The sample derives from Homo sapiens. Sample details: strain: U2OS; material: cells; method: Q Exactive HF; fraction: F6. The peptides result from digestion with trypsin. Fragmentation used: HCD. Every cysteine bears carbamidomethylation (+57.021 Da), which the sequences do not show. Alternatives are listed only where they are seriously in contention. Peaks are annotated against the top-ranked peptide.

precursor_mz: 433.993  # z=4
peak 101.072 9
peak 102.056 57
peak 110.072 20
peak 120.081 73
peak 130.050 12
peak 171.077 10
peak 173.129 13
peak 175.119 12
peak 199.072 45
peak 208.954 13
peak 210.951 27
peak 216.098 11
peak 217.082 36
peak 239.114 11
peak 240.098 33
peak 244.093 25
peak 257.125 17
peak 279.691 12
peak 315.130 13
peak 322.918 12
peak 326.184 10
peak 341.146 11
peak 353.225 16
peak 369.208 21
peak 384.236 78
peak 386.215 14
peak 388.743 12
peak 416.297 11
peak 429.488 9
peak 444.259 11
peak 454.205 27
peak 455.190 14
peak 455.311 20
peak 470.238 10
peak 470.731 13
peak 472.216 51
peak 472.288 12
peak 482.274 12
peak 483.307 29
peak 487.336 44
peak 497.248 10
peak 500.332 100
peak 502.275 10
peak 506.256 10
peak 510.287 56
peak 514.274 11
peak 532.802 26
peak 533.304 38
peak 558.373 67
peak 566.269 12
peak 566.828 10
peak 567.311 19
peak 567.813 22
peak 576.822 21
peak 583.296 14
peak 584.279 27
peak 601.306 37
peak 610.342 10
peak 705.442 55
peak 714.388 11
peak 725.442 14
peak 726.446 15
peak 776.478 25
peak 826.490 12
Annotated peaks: {"immonium F": 120.081, "y5": 558.373, "immonium E": 102.056, "y9++": 510.287, "y6": 705.442, "y4": 487.336, "b5": 601.306, "b5-NH3": 584.279, "y7": 776.478, "y6++": 353.225, "b3": 386.215, "b5-H2O": 583.296, "internal NEA": 315.130, "b8-NH3++": 470.731, "y5++": 279.691, "y7++": 388.743, "b4": 514.274, "b6": 714.388, "y3": 416.297, "y8-H2O++": 444.259, "y11++": 610.342, "y10++": 566.828, "b8-H2O++": 470.238, "b4-NH3": 497.248, "a1": 101.072, "prec-H2O++++": 429.488}
ID: QRTQSLNEAFAALRK
Match probability: 99%
Modified residues: none
Molecular formula: C74H125N25O23
Monoisotopic mass: 1731.9380 Da
Matched intensity: 42%
Cleavages seen: 9 of 14
Neutral mass: 1731.943 Da